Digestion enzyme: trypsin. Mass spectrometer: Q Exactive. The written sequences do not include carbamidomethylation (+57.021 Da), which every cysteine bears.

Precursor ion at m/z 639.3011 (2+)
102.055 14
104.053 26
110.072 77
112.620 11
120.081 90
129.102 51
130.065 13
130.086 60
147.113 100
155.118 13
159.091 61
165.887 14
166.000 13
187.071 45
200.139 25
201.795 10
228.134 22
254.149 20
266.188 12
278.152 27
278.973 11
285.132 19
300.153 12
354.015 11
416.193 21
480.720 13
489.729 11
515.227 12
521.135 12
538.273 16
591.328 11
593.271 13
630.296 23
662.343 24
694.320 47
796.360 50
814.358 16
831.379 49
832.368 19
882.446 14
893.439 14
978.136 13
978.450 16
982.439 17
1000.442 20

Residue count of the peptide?
Its length is 10 residues.

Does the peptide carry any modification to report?
Modifications to report: none.

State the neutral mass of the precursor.
Subtract 1.00728 from the m/z and multiply the result by 2: 1276.588 Da.

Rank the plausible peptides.
EGIFHTEWMK, very high

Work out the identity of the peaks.
147.113 [y1], 120.081 [immonium F], 110.072 [immonium H], 159.091 [immonium W], 130.086 [y1-NH3], 129.102 [y1-H2O], 796.360 [b7-H2O], 831.379 [y6], 694.320 [y5], 187.071 [b2], 278.152 [y2], 104.053 [immonium M], 630.296 [p-H2O(2+)], 416.193 [y6(2+)], 1000.442 [b8], 285.132 [int FH], 982.439 [b8-H2O], 814.358 [b7], 978.450 [y7], 102.055 [a1], 480.720 [y7-H2O(2+)], 593.271 [y4], 300.153 [b3], 489.729 [y7(2+)]

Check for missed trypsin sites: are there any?
Count: 0.

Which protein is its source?
6-phosphogluconate dehydrogenase, decarboxylating (BKP66_13560, A0A9Q3LFR3), residues 460 to 469 (shared; other genes: 1).